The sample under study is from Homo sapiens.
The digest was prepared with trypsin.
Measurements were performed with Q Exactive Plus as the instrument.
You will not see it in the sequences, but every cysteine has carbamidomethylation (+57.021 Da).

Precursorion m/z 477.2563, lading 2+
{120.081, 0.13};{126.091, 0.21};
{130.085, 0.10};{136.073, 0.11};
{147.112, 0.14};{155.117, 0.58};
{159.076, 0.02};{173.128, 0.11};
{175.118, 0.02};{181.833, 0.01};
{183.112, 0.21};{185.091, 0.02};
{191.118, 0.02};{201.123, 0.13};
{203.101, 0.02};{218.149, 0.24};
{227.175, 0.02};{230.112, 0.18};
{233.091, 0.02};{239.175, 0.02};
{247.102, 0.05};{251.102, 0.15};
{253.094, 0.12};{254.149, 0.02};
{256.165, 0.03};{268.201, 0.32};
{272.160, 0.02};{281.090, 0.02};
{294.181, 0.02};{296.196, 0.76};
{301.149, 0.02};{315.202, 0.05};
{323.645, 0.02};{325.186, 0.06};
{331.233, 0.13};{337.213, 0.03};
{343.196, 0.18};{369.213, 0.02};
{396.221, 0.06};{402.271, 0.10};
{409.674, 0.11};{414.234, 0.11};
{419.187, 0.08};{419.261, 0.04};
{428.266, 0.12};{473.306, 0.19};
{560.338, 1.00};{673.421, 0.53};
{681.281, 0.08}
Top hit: S[+79.9663]LLSAALAK
Estimated confidence: 0.99
PTMs: phosphorylation on S1 | Molecular formula: C39H73N10O15P | Precursor mass error: -1.5 ppm | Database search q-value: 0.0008 | Protein match: PDZ domain-containing protein 8 (PDZD8, Q8NEN9) | Location: 1071-1079 | Observed mass: 952.498 Da | Residues the ladder does not order: S1-L2
Annotated peaks:
  130.085 y1-NH3+
  147.112 y1+
  159.076 internal SA
  183.112 b2-H3PO4+
  201.123 y2-NH3+
  218.149 y2+
  227.175 internal LL
  230.112 internal SAA
  253.094 a2+
  256.165 internal AAL
  272.160 y6-NH3++
  281.090 b2+
  296.196 b3-H3PO4+
  331.233 y3+
  337.213 y7++
  343.196 internal LSAA
  402.271 y4+
  428.266 parent-H3PO4++
  473.306 y5+
  560.338 y6+
  673.421 y7+